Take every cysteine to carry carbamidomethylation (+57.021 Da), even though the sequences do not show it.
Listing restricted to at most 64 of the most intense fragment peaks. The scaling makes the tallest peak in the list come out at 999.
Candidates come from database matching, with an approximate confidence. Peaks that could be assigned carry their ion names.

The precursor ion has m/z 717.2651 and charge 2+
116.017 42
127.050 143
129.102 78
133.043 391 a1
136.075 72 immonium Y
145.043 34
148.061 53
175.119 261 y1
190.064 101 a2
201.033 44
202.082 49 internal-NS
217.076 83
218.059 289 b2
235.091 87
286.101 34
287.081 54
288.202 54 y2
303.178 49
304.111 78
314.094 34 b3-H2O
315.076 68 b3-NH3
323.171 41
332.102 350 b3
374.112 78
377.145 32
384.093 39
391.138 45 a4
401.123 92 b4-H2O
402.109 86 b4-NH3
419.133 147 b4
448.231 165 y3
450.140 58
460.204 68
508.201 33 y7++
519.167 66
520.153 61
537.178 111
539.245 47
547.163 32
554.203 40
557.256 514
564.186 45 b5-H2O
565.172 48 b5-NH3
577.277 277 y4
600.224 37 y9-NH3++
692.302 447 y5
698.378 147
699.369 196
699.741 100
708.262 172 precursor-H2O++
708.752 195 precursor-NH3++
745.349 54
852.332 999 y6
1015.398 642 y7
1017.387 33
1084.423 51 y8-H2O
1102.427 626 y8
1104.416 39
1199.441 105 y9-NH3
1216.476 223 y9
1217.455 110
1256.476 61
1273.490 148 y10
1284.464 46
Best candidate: CGNSYCDECIR (prob. 0.99)
Modified residues: only the fixed ones
Molecular formula: C54H84N18O22S3
Intensity explained: 69%
Backbone bonds with an ion: 10 of 10
Neutral mass: 1432.516 Da
Order taken from the database: none

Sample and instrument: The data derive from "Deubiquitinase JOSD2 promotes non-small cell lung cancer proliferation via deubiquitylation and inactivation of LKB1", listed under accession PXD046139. The biological source of the sample is Homo sapiens. Experimental condition: material: cell lysate affinity pull-down. Proteolysis: trypsin. MS instrument: Q Exactive Plus | fragmentation: HCD.